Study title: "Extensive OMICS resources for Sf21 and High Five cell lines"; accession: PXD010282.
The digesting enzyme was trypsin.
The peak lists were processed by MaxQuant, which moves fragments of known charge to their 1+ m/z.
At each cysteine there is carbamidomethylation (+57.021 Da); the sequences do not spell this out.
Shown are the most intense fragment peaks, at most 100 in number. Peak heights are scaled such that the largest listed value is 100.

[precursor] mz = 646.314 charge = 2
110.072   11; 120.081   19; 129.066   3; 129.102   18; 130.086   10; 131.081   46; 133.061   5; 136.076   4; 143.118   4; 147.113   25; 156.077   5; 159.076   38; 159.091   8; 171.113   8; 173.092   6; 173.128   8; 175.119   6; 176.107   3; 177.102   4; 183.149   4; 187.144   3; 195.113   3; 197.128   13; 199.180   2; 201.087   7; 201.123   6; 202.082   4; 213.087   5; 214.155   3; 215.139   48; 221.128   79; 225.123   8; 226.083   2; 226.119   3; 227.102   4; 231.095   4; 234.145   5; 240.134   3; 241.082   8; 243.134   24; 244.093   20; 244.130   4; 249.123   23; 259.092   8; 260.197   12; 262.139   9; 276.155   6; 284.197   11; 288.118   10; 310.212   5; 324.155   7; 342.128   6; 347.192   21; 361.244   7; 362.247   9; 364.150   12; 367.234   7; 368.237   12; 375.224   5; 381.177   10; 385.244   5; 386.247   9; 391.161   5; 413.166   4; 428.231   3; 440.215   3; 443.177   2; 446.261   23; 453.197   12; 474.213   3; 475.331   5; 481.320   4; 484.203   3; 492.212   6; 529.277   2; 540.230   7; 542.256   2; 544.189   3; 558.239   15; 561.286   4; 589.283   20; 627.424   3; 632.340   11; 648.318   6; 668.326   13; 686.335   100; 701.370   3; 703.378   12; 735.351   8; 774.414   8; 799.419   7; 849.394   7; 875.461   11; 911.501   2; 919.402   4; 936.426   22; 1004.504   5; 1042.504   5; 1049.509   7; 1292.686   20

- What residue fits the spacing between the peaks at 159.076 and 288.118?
  A difference of 129.042 is observed; it matches glutamate (E), residue mass 129.043.

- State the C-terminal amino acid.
  Lysine, K.

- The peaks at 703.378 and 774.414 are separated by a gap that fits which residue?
  Gap: 71.036 | Match: alanine (A) | Residue mass: 71.037

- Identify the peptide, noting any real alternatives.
  #1 SAEETAAWVAEK | 99%

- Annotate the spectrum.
  147.113 [y1 +K] | 276.155 [y2 +E] | 347.192 [y3 +A] | 446.261 [y4 +V] | 632.340 [y5 +W] | 703.378 [y6 +A] | 774.414 [y7 +A] | 875.461 [y8 +T] | 1004.504 [y9 +E] | 159.076 [b2 +SA] | 288.118 [b3 +E] | 129.102 [y1-H2O] | 130.086 [y1-NH3] | 131.081 [a2] | 226.119 [internal TAA-H2O] | 244.130 [internal TAA] | 428.231 [internal AAWV] | 159.091 [imm. W]

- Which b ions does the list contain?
  b2 and b3.

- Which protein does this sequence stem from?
  Spectrin beta chain, non-erythrocytic 1 (LOC118278469, A0A9R0E5Y1, Spodoptera frugiperda), residues 3335 to 3346 (not unique: other genes encoding it, 2).